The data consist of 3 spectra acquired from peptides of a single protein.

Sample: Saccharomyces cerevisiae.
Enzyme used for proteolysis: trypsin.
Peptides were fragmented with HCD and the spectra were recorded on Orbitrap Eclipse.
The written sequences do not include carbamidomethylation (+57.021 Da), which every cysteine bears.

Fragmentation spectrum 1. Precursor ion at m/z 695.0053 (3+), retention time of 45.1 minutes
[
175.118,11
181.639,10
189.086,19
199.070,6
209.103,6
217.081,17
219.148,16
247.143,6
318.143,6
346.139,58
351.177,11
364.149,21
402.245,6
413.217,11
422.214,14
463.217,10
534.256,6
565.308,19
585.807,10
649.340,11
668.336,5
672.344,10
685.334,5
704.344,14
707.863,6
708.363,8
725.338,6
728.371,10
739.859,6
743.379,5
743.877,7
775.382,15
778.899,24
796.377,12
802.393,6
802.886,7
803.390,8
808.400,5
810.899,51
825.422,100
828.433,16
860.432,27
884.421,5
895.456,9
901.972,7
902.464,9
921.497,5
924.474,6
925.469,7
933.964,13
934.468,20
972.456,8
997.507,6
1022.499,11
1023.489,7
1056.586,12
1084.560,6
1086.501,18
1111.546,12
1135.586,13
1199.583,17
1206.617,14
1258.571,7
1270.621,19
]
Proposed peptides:
* DTFVAAAHALNM(+15.99)PYYQVR: high
Identified fragments: 175.118 y1, 189.086 a2, 199.070 b2-18, 209.103 AH internal, 217.081 b2, 219.148 FV-28 internal, 247.143 FV internal, 346.139 b3-18, 351.177 AAAH internal, 364.149 b3, 402.245 y3, 413.217 y6(2+), 463.217 b4, 534.256 b5, 565.308 y4, 672.344 y11-64(2+), 704.344 y11(2+), 707.863 y12-64(2+), 708.363 y12-64(2+)+i, 728.371 y5, 739.859 y12(2+), 743.379 y13-64(2+), 743.877 y13-64(2+)+i, 775.382 y13(2+), 778.899 y14-64(2+), 802.393 y14-17(2+), 808.400 y6-17, 810.899 y14(2+), 825.422 y6, 828.433 y15-64(2+), 860.432 y15(2+), 884.421 b9, 901.972 y16-64(2+), 933.964 y16(2+), 934.468 y16(2+)+i, 972.456 y7, 997.507 b10, 1022.499 y8-64, 1086.501 y8, 1111.546 b11, 1135.586 y9-64, 1199.583 y9, 1206.617 y10-64, 1270.621 y10

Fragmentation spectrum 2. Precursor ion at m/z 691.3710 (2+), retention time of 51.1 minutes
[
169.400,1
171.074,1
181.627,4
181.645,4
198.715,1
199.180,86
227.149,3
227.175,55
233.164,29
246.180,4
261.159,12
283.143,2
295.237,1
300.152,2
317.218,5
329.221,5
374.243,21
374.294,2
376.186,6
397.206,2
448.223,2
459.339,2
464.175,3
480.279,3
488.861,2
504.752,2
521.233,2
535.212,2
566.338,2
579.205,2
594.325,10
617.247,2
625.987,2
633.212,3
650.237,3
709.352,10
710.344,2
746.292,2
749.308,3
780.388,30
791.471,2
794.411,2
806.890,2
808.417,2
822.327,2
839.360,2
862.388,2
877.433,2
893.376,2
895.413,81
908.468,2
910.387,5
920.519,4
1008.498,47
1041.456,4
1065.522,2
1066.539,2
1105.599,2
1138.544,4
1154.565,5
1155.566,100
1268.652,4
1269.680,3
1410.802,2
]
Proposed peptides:
* IIFLDADNYAVK: high
Identified fragments: 199.180 a2, 227.175 b2, 233.164 IF-28 internal, 246.180 y2, 261.159 IF internal, 300.152 LDA internal, 317.218 y3, 374.243 b3, 376.186 FLD internal, 464.175 ADNY internal, 480.279 y4, 504.752 y9(2+), 594.325 y5, 709.352 y6, 780.388 y7, 895.413 y8, 1008.498 y9, 1065.522 b9, 1138.544 y10-17, 1155.566 y10, 1268.652 y11

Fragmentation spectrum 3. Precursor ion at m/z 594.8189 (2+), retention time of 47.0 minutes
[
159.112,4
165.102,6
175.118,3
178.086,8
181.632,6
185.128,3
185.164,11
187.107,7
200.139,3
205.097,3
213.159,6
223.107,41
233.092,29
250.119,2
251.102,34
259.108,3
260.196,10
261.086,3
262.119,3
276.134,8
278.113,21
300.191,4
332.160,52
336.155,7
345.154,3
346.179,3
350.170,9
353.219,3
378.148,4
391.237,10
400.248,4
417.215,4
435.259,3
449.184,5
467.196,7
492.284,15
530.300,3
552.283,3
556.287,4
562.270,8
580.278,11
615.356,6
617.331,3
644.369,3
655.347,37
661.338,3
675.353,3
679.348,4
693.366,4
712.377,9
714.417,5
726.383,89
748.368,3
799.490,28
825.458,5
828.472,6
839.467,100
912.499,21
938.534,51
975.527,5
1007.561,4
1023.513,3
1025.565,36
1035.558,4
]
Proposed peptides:
* YSVLAYTMIK: high
Identified fragments: 159.112 SV-28 internal, 185.128 LA internal, 185.164 VL-28 internal, 187.107 SV internal, 213.159 VL internal, 223.107 a2, 233.092 b2-18, 251.102 b2, 260.196 y2, 300.191 SVL internal, 332.160 b3-18, 336.155 AYT internal, 346.179 TMI internal, 350.170 b3, 391.237 y3, 467.196 AYTM internal, 492.284 y4, 655.347 y5, 679.348 b6-18, 726.383 y6, 839.467 y7, 938.534 y8, 1007.561 y9-18, 1025.565 y9

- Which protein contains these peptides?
  Alpha-1,2-mannosyltransferase MNN5 (MNN5, P46982).

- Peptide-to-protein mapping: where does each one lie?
  YSVLAYTMIK (160-169), IIFLDADNYAVK (241-252), DTFVAAAHALNMPYYQVR (392-409).

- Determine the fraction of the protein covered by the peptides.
  A total of 40 of 586 residues (7%).